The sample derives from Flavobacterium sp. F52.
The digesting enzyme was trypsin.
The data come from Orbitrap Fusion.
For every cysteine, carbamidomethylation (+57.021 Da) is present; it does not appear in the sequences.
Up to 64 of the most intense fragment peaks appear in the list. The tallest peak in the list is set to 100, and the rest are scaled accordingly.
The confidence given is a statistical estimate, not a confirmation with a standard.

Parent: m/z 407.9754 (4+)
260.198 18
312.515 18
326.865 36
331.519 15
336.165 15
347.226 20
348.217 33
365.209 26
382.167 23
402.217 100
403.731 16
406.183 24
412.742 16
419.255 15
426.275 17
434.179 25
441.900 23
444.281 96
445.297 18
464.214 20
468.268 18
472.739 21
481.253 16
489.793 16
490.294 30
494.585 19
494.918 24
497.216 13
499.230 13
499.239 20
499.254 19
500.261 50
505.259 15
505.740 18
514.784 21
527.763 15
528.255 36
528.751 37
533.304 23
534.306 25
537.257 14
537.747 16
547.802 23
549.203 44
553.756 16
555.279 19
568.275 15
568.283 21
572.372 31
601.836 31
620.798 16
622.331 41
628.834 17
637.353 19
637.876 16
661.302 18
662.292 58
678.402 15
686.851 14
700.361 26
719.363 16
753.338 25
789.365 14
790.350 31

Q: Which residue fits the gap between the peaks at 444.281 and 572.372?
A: A gap of 128.091 fits lysine (K), residue mass 128.095.

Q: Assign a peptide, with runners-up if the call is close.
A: IQNAHDLQHKPSIK
Reliability: 99%

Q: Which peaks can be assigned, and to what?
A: 260.20 = y2, 347.23 = y3, 444.28 = y4, 572.37 = y5, 419.26 = y7++, 533.30 = y9++, 601.84 = y10++, 637.35 = y11++, 426.28 = y4-H2O, 628.83 = y11-NH3++, 661.30 = b6-H2O, 662.29 = b6-NH3